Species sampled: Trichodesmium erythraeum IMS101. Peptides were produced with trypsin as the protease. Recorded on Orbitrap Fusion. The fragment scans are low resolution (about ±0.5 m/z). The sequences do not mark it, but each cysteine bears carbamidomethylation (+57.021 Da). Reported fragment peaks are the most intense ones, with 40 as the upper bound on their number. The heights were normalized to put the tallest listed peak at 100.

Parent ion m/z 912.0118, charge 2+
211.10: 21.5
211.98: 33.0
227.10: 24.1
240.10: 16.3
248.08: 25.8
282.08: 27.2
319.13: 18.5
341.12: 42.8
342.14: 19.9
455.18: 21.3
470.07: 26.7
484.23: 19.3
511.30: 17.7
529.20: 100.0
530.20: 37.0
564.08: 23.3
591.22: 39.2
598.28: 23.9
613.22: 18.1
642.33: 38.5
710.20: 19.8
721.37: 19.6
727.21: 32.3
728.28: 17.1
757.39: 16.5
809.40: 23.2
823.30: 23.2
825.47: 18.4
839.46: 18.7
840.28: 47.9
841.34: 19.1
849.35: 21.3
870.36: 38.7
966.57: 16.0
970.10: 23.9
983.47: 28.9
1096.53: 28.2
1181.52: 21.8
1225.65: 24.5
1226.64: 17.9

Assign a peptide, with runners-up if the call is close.
NPEEKEIIIDLPLATK, 99%

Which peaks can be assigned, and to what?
[(529.20, "y5"), (840.28, "b7"), (341.12, "b3"), (591.22, "b10++"), (870.36, "y8"), (642.33, "y6"), (530.20, "y5 isotope"), (211.98, "b2"), (727.21, "b6"), (983.47, "y9"), (1096.53, "y10"), (470.07, "b4"), (248.08, "y2"), (1225.65, "y11"), (598.28, "b5"), (823.30, "b7-NH3"), (1181.52, "b10"), (710.20, "b6-NH3"), (841.34, "b7 isotope"), (319.13, "y3"), (613.22, "y11++"), (1226.64, "y11 isotope"), (511.30, "y5-H2O"), (728.28, "b6 isotope"), (757.39, "y7"), (966.57, "y9-NH3")]

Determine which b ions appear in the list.
b2, b3, b4, b5, b6, b7 and b10.

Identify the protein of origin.
Photosystem I reaction center subunit III (Tery_1634, Q115B4), residues 115 to 130.